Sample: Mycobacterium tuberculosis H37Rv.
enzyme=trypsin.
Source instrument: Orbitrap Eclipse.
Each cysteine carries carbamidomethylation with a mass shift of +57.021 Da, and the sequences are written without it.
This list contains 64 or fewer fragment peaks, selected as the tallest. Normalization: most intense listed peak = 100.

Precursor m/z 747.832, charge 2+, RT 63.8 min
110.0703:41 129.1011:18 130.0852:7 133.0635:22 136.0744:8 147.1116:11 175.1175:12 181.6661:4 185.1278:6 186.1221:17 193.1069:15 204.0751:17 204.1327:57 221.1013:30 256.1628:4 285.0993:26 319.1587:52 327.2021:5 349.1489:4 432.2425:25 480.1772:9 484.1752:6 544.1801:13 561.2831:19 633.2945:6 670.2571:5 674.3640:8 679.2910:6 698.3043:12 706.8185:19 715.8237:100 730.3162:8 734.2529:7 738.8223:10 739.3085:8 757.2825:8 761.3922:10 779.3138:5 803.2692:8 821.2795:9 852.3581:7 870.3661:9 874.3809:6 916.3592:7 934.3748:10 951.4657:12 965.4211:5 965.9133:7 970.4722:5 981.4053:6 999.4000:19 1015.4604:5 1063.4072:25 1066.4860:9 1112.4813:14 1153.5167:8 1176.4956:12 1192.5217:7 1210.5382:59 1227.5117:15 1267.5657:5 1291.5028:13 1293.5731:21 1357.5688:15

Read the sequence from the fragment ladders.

Given a precursor m/z of 747.832 and a charge of 2+, the neutral mass equals 1493.649 Da.

Start at 19.018 (water plus a proton) and follow the y series from the C-terminus:
y1 147.1116: +128.0938 = K
y2 204.1327: +57.0211 = G
y3 319.1587: +115.0260 = D
y4 432.2425: +113.0838 = L/I
y5 561.2831: +129.0406 = E
y6 674.3640: +113.0809 = L/I
y7 761.3922: +87.0282 = S
y8 951.4657: +190.0735 = W(+3.99)
y9 1066.4860: +115.0203 = D
y10 1153.5167: +87.0307 = S
y11 1210.5382: +57.0215 = G
y12 1357.5688: +147.0306 = M(+15.99)
End of the y ladder to MH+: 137.09 = H

The b series goes from the N-terminus, and its starting value is a proton (1.007):
b2 285.0993: +284.0920 = a gap, perhaps H + M(+15.99)
b ion 544.1801: +259.0808 = a gap, perhaps C(+57.02) + V, or M + Q
b ion 734.2529: +190.0728 = W(+3.99)
b ion 821.2795: +87.0266 = S
b ion 934.3748: +113.0953 = L/I
b ion 1063.4072: +129.0324 = E
b ion 1176.4956: +113.0884 = L/I
b ion 1291.5028: +115.0072 = D
(MH+ - H2O) less the final b ion: 185.14 = a gap of unknown composition

The assignment is HM(ox)GSDW(kyn)SIEIDGK, and calculation gives its mass as 1493.646 Da. The ladders do not distinguish L from I.

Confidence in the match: 0.90
What each peak is:
110.0703  immonium H
129.1011  y1-H2O
130.0852  y1-NH3
147.1116  y1
186.1221  y2-H2O
204.1327  y2
221.1013  b2-CH4SO
285.0993  b2
319.1587  y3
432.2425  y4
480.1772  b5-CH4SO
544.1801  b5
561.2831  y5
670.2571  b6-CH4SO
674.3640  y6
679.2910  y12^2
715.8237  precursor-CH4SO^2
734.2529  b6
738.8223  precursor-H2O^2
739.3085  precursor-NH3^2
757.2825  b7-CH4SO
761.3922  y7
803.2692  b7-H2O
821.2795  b7
870.3661  b8-CH4SO
916.3592  b8-H2O
934.3748  b8
951.4657  y8
1063.4072  b9
1066.4860  y9
1153.5167  y10
1176.4956  b10
1192.5217  y11-H2O
1210.5382  y11
1227.5117  b11-CH4SO
1291.5028  b11
1357.5688  y12